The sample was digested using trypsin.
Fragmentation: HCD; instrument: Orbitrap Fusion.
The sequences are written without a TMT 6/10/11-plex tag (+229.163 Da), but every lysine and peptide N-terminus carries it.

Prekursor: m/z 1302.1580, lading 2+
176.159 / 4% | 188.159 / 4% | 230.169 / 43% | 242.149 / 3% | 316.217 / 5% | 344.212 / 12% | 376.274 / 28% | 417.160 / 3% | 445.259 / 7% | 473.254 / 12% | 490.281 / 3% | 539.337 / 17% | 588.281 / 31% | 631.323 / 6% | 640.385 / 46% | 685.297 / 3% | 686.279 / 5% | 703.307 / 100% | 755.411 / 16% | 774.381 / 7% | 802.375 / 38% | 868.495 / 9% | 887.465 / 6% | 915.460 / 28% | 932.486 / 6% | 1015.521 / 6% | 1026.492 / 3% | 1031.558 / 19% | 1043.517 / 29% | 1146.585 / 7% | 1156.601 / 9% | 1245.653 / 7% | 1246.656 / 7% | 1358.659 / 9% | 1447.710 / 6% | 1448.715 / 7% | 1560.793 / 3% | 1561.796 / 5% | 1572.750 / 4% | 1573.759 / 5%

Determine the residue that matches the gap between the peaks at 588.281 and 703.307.
Gap of 115.026 observed, consistent with residue mass 115.027 for aspartate (D).

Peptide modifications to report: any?
None to report.

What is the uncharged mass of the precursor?
M = (m/z − 1.00728) × 2 = 2602.301 Da.

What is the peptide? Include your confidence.
NEDDVLQLSDVDYLDTYK
Confidence: very high, 99%
Also possible: -

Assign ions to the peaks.
b4	703.307
y3	640.385
tag ion	230.169
b5	802.375
b3	588.281
b7	1043.517
b6	915.460
y1	376.274
y6	1031.558
y2	539.337
y4	755.411
b1	344.212
b2	473.254
b8	1156.601
y5	868.495
b10	1358.659
y10 M+1	1448.715
a5	774.381
a2	445.259
y8 M+1	1246.656
y8	1245.653
y7	1146.585
a6	887.465
y10	1447.710
a7	1015.521
b12 M+1	1573.759
b4-NH3	686.279
y11 M+1	1561.796
a1	316.217
b12	1572.750
b4-H2O	685.297
int LQ	242.149
y11	1560.793
b7-NH3	1026.492
int SDVD	417.160

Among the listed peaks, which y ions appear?
y1, y2, y3, y4, y5, y6, y7, y8, y10 and y11.